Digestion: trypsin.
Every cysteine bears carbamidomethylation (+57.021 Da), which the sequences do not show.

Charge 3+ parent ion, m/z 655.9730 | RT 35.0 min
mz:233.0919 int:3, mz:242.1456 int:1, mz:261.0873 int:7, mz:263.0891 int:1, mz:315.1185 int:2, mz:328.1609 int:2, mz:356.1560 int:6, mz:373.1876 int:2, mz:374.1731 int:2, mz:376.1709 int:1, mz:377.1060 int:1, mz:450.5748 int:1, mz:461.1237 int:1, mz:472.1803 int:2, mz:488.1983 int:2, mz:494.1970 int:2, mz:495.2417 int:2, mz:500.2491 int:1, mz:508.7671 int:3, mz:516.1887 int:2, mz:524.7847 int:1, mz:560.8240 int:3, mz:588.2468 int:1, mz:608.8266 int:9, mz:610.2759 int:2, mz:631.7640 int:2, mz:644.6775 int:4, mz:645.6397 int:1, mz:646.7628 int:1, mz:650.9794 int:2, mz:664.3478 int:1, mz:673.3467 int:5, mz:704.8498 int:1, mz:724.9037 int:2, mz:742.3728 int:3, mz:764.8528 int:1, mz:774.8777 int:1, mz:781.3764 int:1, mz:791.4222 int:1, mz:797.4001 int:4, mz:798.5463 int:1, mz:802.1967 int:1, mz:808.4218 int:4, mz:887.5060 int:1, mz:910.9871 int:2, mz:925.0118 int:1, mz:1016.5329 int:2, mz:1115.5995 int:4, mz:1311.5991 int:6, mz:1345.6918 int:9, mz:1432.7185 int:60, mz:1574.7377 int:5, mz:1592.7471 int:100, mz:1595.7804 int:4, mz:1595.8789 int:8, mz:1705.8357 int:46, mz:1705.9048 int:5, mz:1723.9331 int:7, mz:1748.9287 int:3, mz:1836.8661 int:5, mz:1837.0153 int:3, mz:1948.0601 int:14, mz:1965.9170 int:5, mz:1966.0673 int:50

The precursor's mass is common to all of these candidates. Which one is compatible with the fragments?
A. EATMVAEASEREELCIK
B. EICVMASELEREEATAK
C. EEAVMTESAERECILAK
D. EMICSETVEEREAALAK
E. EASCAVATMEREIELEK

Chosen: D (EMICSETVEEREAALAK).

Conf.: 99%
Fragment annotation: 1016.53 is y(9), 508.77 is y(9) 2+, 1115.60 is y(10), 608.83 is y(11) 2+, 1345.69 is y(12), 673.35 is y(12) 2+, 1432.72 is y(13), 1592.75 is y(14), 1705.84 is y(15), 1836.87 is y(16), 261.09 is b(2), 374.17 is b(3), 500.25 is y(9)-NH3 2+, 664.35 is y(12)-H2O 2+, 1574.74 is y(14)-H2O, 516.19 is b(4)-H2O, 233.09 is a(2), 1965.92 is precursor